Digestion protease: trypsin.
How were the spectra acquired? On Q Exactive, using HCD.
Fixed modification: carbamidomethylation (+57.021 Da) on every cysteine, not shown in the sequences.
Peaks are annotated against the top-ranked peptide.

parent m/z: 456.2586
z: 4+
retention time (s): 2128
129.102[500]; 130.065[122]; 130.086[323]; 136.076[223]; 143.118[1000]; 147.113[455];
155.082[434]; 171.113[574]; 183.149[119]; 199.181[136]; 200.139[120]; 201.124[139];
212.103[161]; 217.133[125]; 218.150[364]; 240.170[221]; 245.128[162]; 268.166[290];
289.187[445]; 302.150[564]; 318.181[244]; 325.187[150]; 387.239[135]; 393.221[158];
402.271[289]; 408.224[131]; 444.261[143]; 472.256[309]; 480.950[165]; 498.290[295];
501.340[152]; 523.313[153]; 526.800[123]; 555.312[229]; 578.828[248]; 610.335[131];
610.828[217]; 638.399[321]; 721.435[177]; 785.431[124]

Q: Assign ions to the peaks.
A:
y1 147.11
y2 218.15
y3 289.19
y4 402.27
y5 501.34
y6 638.40
y7 785.43
y7^2 393.22
y9^2 498.29
y10^2 526.80
y11^2 555.31
b2 171.11
b3 318.18
b5 472.26
y1-H2O 129.10
y1-NH3 130.09
y2-H2O 200.14
y2-NH3 201.12
y7-CH4SO 721.44
y11-CH4SO^2 523.31
y12-NH3^2 610.83
a2 143.12
a5 444.26
int. PG 155.08
int. GGP 212.10
int. FP-CO 217.13
int. FP 245.13
int. PGI 268.17
int. FPG 302.15
int. GGPL 325.19

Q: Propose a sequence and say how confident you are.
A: AVFPGIQGGPLM[Oxidation]HVIAAK (confident, 99%)

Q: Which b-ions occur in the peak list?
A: b2, b3 and b5.